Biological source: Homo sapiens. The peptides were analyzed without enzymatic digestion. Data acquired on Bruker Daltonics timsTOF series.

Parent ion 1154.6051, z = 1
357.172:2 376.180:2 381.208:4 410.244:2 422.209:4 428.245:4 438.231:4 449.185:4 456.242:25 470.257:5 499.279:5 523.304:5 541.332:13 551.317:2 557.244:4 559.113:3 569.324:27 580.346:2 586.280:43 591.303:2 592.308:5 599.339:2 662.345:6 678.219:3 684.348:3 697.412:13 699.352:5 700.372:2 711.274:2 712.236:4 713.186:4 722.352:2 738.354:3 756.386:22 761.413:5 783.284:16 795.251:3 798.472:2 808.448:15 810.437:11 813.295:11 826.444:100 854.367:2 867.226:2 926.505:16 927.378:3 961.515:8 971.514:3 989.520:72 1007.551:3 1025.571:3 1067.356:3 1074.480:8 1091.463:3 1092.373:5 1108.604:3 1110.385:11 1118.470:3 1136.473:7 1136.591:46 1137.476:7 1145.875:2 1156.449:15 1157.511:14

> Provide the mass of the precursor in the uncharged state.
Neutral mass: 1153.598 Da; formula: (m/z − 1.00728) × 1.

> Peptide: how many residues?
The peptide has 10 residues.

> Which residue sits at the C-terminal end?
F (phenylalanine).

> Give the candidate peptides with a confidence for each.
{"EVVAGIKEYF": "99%"}

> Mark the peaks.
586.28: y4
699.35: y5
756.39: y6
926.51: y8
1025.57: y9
456.24: b5
569.32: b6
697.41: b7
826.44: b8
989.52: b9
738.35: y6-H2O
1007.55: y9-H2O
438.23: b5-H2O
551.32: b6-H2O
808.45: b8-H2O
971.51: b9-H2O
428.25: a5
541.33: a6
798.47: a8
961.52: a9
1136.59: parent-H2O